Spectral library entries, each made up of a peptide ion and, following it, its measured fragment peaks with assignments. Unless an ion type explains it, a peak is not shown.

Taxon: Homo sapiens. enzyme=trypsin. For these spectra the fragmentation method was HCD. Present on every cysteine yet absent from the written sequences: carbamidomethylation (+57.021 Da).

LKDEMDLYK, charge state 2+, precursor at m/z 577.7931
129.1026 100 y1-H2O
130.0867 12 y1-NH3
136.0760 28 imm Y
147.1132 17 y1
242.1870 9 b2
310.1756 16 y2
357.2136 3 b3
376.1202 2 internal-DEM
423.2596 10 y3
491.1450 13 internal-DEMD
512.7365 4 y8-NH3++
521.2536 22 y8++
538.2861 3 y4
669.3323 9 y5
732.3235 4 b6
798.3640 11 y6
913.3986 71 y7
1041.4934 8 y8
Match confidence: firm, 99%

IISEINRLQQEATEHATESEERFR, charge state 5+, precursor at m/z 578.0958
102.0554 10 imm E
110.0716 11 imm H
120.0810 42 imm F
199.1806 100 a2
227.1754 26 b2
304.1690 14 y4++
562.7699 14 y9++
631.2985 24 y10++
695.8187 11 y11++
746.3438 29 y12++
777.7086 27 y19+++
781.8633 26 y13++
815.4034 51 y20+++
846.3856 20 y14++
858.4168 13 y21+++
887.4269 22 y22+++
910.4108 12 y15++
Match confidence: firm, 99%

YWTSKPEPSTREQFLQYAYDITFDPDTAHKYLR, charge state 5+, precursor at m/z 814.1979
120.0809 9 imm F
136.0755 78 imm Y
175.1185 8 y1
201.1230 15 internal-DI-CO
207.1122 8 internal-YA-CO
229.1182 6 internal-DI
235.1073 7 internal-YA
279.0969 12 internal-YD
322.1542 11 a2
350.1487 21 b2
364.1496 11 internal-TFD
444.7568 6 y7++
451.1989 5 b3
451.2650 9 y3
541.7886 7 y9-H2O++
550.7953 100 y9++
579.3588 12 y4
608.3109 22 y10++
617.6438 6 b15+++
660.3247 9 b16+++
660.6588 13 b16+++ iso1
681.8416 49 y11++
716.4203 13 y5
732.3651 93 y12++
788.9097 31 y13++
795.8761 6 b13++
846.4220 48 y14++
869.4182 17 b14++
888.5112 12 y7
925.9531 26 b15++
926.4561 33 b15++ iso1
927.9542 51 y15++
963.4740 17 y16++
981.4798 7 b16-NH3++
989.9858 74 b16++
1045.0052 7 y17++
1071.5159 26 b17++
1098.5277 10 b18-NH3++
1100.5809 60 y9
1107.0374 22 b18++
1215.6064 16 y10
1246.0969 15 b20++
1362.6669 7 y11
Match confidence: firm, 99%

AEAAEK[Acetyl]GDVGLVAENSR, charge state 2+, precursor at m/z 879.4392
175.1188 22 y1
201.0864 18 b2
262.1490 7 y2
272.1230 27 b3
300.1558 7 internal-EK[Acetyl]
343.1609 19 b4
371.1939 7 internal-AEK[Acetyl]
376.1935 17 y3
442.2297 7 internal-AAEK[Acetyl]
444.2060 8 a5
472.2045 6 b5
505.2337 18 y4
576.2720 55 y5
642.3031 22 b6
675.3412 30 y6
779.4019 8 y15++
783.3671 6 b16-H2O++
788.4225 7 y7
814.3522 8 b8
845.4457 100 y8
870.9125 8 parent-NH3++
913.4341 7 b9
944.5175 32 y9
1059.5389 7 y10
1116.5602 79 y11
1286.6687 46 y12
1415.7081 28 y13
1557.7722 7 y15
Match confidence: firm, 99%